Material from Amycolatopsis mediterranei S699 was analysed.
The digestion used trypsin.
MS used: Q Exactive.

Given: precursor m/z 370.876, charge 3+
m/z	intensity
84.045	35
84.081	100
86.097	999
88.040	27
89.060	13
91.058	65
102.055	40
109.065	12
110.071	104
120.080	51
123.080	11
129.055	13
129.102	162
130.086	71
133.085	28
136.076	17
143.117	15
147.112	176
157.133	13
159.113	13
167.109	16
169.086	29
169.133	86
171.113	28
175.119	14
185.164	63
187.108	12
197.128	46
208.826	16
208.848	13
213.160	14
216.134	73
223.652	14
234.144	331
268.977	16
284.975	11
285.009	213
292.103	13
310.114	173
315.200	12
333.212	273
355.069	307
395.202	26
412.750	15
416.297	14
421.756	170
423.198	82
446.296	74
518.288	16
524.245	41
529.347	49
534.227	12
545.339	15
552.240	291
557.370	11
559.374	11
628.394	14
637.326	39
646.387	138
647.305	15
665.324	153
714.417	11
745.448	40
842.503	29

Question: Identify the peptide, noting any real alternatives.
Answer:
- DGHIELIVSK | 99%

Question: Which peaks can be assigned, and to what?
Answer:
147.112,y1
234.144,y2
333.212,y3
167.109,y3^2
446.296,y4
223.652,y4^2
559.374,y5
310.114,b3
423.198,b4
552.240,b5
665.324,b6
129.102,y1-18
130.086,y1-17
216.134,y2-18
315.200,y3-18
292.103,b3-18
534.227,b5-18
88.040,a1
395.202,a4
524.245,a5
637.326,a6
159.113,int VS-28
185.164,int IV-28
187.108,int VS
213.160,int IV
84.045,imm E-18
84.081,imm K-17
86.097,imm L/I
102.055,imm E
110.071,imm H
Likely co-fragmented peptide: LGVPVTELRK/3 at m/z 371.23, with b2 171.113, y3 416.297, y4 545.339, y5 646.387, y7 842.503